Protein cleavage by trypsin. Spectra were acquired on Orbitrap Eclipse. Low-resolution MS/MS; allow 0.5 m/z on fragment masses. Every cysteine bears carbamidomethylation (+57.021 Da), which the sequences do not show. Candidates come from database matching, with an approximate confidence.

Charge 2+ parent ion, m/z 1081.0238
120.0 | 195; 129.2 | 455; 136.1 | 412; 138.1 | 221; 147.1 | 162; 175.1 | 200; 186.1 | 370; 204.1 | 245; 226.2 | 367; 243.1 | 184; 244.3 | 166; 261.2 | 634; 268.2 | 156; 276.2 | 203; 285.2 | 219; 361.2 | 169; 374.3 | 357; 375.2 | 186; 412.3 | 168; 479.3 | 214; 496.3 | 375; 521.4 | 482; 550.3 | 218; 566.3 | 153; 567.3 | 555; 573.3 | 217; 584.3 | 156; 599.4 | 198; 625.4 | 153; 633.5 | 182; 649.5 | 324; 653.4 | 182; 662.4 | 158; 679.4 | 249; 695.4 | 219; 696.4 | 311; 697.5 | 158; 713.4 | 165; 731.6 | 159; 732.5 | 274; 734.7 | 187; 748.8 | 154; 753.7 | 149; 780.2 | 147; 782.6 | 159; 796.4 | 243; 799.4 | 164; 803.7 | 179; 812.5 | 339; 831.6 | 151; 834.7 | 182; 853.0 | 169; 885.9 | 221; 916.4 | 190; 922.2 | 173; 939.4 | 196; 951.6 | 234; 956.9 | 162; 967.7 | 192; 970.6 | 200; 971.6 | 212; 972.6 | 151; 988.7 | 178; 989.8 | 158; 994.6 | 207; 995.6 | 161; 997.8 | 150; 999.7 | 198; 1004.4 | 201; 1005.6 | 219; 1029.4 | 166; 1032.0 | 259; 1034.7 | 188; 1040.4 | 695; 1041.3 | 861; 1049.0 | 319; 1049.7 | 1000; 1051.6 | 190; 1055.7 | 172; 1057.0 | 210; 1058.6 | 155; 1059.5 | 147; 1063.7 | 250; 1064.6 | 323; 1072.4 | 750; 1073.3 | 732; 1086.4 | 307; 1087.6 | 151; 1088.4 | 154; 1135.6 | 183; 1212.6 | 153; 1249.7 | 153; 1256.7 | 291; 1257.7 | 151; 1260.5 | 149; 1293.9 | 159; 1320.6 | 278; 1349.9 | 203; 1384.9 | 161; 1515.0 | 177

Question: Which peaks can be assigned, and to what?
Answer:
- y1, 147.1
- y2, 261.2
- y3, 374.3
- y4, 521.4
- y5, 649.5
- y6, 796.4
- y8, 1058.6
- y10, 1320.6
- b2, 186.1
- b3, 285.2
- b6, 584.3
- b7, 713.4
- y1-H2O, 129.2
- y2-H2O, 243.1
- b3-NH3, 268.2
- b5-NH3, 496.3
- b6-H2O, 566.3
- b6-NH3, 567.3
- b7-H2O, 695.4
- b7-NH3, 696.4
- b11-NH3, 1249.7
- p-H2O 2+, 1072.4
- imm F, 120.0
- imm Y, 136.1
- b7-NH3 iso1, 697.5

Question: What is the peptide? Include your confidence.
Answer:
* QGVNNAEKFDYVM[Oxidation]QFLNK (prob. 0.99)

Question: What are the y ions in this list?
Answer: y1, y2, y3, y4, y5, y6, y8 and y10.